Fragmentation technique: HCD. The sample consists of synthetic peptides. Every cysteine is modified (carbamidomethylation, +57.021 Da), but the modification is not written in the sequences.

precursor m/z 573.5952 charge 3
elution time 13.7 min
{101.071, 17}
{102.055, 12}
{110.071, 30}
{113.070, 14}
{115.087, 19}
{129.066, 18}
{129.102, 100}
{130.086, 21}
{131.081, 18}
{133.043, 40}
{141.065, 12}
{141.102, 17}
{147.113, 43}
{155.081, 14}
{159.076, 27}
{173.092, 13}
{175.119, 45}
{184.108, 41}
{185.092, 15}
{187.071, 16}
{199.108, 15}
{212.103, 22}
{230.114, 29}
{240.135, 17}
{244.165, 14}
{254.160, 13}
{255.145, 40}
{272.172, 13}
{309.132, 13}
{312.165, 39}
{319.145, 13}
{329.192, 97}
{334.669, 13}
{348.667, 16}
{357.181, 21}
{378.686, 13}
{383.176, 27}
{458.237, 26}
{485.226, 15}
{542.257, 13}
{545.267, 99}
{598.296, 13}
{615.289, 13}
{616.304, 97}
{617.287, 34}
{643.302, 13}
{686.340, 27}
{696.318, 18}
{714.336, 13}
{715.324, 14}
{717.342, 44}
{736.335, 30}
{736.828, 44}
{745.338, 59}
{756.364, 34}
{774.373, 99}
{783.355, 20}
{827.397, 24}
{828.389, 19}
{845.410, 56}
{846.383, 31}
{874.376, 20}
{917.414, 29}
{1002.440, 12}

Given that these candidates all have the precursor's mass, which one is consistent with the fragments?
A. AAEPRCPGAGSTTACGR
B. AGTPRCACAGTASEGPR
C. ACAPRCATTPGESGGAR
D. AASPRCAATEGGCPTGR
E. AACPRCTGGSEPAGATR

The answer is AGTPRCACAGTASEGPR, option B. Totals of matched b and y ions: 1 for A, 15 for B, 1 for C, 5 for D and 3 for E.

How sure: high, 99%
Peaks accounted for: {"545.267": "y5", "774.373": "y8", "329.192": "y3", "616.304": "y6", "745.338": "y14^2", "845.410": "y9", "175.119": "y1", "717.342": "y7", "736.828": "y14-NH3^2", "255.145": "y2-NH3", "133.043": "Imm-C(cam)", "312.165": "y3-NH3", "756.364": "y8-H2O", "736.335": "y14-H2O^2", "230.114": "b3", "686.340": "a7", "159.076": "int GT", "458.237": "y4", "827.397": "y9-H2O", "212.103": "b3-H2O", "874.376": "b8", "828.389": "y9-NH3", "129.066": "b2", "131.081": "int GT-CO", "696.318": "b7-H2O", "101.071": "a2", "348.667": "b7-H2O^2", "187.071": "int EG", "485.226": "int PRCA", "199.108": "int TP", "155.081": "int GP", "173.092": "int TA", "714.336": "b7", "643.302": "b6", "598.296": "y6-H2O", "378.686": "y8-H2O^2", "272.172": "y2", "254.160": "y2-H2O", "102.055": "Imm-E", "141.065": "int GT-H2O"}